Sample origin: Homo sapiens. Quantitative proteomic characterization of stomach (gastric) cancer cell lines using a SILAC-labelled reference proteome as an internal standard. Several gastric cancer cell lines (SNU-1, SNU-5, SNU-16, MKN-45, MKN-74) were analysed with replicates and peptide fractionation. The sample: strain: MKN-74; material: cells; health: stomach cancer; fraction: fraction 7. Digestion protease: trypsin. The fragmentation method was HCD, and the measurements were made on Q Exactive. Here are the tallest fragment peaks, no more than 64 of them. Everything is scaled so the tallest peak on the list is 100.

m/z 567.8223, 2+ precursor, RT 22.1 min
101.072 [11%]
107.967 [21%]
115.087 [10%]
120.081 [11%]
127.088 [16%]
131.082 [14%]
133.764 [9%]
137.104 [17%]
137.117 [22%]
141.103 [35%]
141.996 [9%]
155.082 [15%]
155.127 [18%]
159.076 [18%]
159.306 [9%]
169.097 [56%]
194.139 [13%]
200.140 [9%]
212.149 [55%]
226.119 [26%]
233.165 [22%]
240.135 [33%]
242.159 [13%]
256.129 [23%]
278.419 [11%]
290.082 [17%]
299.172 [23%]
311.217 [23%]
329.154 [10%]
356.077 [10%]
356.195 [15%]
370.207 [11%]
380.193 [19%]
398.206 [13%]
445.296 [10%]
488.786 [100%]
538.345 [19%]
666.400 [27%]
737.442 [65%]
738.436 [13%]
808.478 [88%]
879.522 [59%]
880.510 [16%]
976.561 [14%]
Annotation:
155.127 y1
212.149 y2
311.217 y3
538.345 y5
666.400 y6
737.442 y7
808.478 y8
879.522 y9
976.561 y10
488.786 y10^2
159.076 b2
256.129 b3
398.206 b5
137.117 y1-H2O
194.139 y2-H2O
380.193 b5-H2O
131.082 a2
370.207 a5
127.088 int. GP-CO
141.103 int. PA-CO
155.082 int. GP
169.097 int. PA
226.119 int. GPA
240.135 int. PAA
299.172 int. AQV
356.195 int. QVQ
101.072 imm(Q)
Proposed peptide: TGPAAAQVQVGK(+8.01), almost certain, 99%
Mods: a heavy SILAC label on K12
Formula: C42[13C]6H83N13[15N]2O16
Theoretical neutral mass: 1133.6284 Da
Explained intensity: 79%
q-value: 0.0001
Protein match: Treacle protein (TCOF1, Q13428)
Protein positions: 459-470
Taxon: Homo sapiens
Neutral mass: 1133.630 Da